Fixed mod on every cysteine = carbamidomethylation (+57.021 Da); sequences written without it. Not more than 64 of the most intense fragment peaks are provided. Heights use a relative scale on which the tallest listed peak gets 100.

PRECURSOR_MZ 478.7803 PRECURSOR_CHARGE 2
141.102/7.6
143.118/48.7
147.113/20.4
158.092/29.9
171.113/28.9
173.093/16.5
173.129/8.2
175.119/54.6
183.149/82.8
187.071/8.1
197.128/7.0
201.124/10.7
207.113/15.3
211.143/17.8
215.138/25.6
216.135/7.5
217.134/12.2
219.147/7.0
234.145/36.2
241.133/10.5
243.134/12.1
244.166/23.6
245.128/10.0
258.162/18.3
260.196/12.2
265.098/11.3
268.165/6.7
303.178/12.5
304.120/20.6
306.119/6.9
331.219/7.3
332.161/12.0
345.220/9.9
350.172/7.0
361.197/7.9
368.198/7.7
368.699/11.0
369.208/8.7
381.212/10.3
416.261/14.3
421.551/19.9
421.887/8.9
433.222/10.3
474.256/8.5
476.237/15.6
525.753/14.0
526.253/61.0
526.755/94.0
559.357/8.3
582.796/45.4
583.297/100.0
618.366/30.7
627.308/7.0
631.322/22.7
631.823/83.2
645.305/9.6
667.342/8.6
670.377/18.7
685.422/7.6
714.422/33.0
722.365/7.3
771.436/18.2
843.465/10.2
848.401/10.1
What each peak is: 158.09 [y1-NH3] | 175.12 [y1] | 215.14 [a2] | 243.13 [b2] | 345.22 [y3] | 416.26 [y4] | 714.42 [y7] | 843.47 [y8]
Putative peptide: LEGQLAGLR
Match probability: 0.90
Modifications: none
Theoretical neutral mass: 955.5451 Da
Matched intensity: 14%
Bond coverage: 5 of 8
Protein: Sad1 and UNC84 domain containing 2 (SUN2, F6PTU3)
Residues: 522-530
Protein's organism: Bos taurus
Precursor neutral mass: 955.546 Da

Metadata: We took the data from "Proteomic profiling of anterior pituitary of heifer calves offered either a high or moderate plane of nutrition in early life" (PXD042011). The sample material stems from Bos taurus. Recorded for this sample: material: anterior pituitary; treatment: high plane of nutrition; time: 21 weeks of age. Enzyme: trypsin. The measurements used Q Exactive HF as the mass spectrometer and HCD for fragmentation.